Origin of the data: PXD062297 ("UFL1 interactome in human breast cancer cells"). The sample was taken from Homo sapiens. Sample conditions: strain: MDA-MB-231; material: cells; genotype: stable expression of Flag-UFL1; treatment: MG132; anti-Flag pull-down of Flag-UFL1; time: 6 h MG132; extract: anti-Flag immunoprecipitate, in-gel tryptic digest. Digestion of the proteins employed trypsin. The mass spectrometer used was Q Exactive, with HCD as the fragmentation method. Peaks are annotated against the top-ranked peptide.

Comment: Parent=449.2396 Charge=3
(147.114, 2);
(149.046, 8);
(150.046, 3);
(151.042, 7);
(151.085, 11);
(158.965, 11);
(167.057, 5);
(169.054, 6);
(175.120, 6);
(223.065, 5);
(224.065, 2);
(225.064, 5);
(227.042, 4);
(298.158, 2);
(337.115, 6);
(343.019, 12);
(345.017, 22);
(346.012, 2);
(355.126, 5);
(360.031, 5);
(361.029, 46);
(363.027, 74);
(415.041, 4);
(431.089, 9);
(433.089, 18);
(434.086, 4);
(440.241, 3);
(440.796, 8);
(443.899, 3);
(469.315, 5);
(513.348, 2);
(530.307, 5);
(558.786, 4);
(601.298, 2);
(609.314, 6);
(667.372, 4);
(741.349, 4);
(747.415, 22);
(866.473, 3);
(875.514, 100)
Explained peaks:
y1 175.120
y4 530.307
y5 667.372
y7 866.473
y9 2+ 558.786
y10 2+ 609.314
Top hit: KTSYAQHQQVR
Conf.: 0.90
Other contenders: nothing close
Mods: none
Calculated monoisotopic mass: 1344.6898 Da
Explained intensity: 6%
From protein: Small ribosomal subunit protein eS1 (RPS3A, P61247)
Protein positions: 152-162
Neutral mass: 1344.697 Da